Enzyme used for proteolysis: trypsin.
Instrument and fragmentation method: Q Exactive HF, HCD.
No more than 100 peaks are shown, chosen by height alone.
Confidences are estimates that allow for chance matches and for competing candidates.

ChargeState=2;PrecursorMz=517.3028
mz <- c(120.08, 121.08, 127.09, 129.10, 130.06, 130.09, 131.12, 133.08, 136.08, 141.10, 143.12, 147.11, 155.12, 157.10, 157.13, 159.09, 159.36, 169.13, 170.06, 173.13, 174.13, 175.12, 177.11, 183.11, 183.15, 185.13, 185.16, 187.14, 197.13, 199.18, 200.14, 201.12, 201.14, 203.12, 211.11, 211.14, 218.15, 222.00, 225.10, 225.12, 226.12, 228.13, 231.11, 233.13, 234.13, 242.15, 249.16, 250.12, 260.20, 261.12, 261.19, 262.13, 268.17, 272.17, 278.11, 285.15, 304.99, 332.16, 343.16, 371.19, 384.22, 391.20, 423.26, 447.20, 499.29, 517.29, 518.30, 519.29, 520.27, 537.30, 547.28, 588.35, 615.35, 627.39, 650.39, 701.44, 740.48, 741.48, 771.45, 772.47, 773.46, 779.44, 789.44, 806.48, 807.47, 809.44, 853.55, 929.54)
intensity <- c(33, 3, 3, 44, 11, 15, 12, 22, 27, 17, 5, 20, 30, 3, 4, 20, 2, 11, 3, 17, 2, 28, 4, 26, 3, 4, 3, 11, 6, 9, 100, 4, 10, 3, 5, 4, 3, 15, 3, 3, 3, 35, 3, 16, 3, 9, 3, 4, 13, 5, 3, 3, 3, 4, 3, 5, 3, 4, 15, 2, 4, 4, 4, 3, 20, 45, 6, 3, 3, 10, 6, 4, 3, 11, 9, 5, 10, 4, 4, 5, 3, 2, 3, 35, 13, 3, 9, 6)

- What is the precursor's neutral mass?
  1032.591 Da, obtained as 2 × (m/z − 1.00728).

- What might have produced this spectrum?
  NIGVLNYLK (0.99)

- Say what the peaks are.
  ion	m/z
y1	147.11
y2	260.20
y3	423.26
y4	537.30
y5	650.39
y7	806.48
b2	228.13
b3	285.15
b4	384.22
y1-H2O	129.10
y1-NH3	130.09
y4-H2O	519.29
y4-NH3	520.27
b2-NH3	211.11
a2	200.14
int(LNY)	391.20
immonium Y	136.08
a2 iso1	201.14

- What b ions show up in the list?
  b2, b3 and b4.

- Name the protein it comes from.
  TATA box-binding protein-associated factor RNA polymerase I subunit A (Taf1a, P97357), residues 128 to 136.

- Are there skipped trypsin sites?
  Zero.